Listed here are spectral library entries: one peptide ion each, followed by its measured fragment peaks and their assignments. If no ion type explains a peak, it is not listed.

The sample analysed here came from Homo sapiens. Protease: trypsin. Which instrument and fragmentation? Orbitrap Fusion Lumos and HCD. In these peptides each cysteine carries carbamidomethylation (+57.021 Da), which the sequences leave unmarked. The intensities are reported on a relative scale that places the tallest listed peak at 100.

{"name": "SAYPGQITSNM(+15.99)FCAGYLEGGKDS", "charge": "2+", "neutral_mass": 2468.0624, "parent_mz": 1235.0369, "peak_list": {"283.140": [45, "int PGQ"], "299.170": [6, "int GQI"], "322.140": [6, "b3"], "396.224": [17, "int PGQI"], "406.193": [8, "y4"], "463.214": [35, "y5"], "574.246": [7, "y6-H2O"], "592.257": [25, "y6"], "604.274": [10, "b6"], "705.341": [30, "y7"], "717.356": [14, "b7"], "868.403": [10, "y8"], "925.425": [24, "y9"], "996.461": [15, "y10"], "1042.472": [26, "y20-CH4SO++"], "1065.465": [12, "y20-H2O++"], "1065.962": [20, "y20-NH3++"], "1074.471": [100, "y20++"], "1124.003": [7, "y21-CH4SO++"], "1156.003": [17, "y21++"], "1156.497": [34, "y11"], "1303.562": [16, "y12"], "1386.595": [7, "y13-CH4SO"], "1450.595": [8, "y13"], "1564.638": [12, "y14"], "1587.671": [10, "y15-CH4SO"], "1651.671": [26, "y15"], "1688.719": [19, "y16-CH4SO"], "1752.718": [41, "y16"], "1801.801": [6, "y17-CH4SO"], "1865.795": [11, "y17"]}}
Confidence: 0.99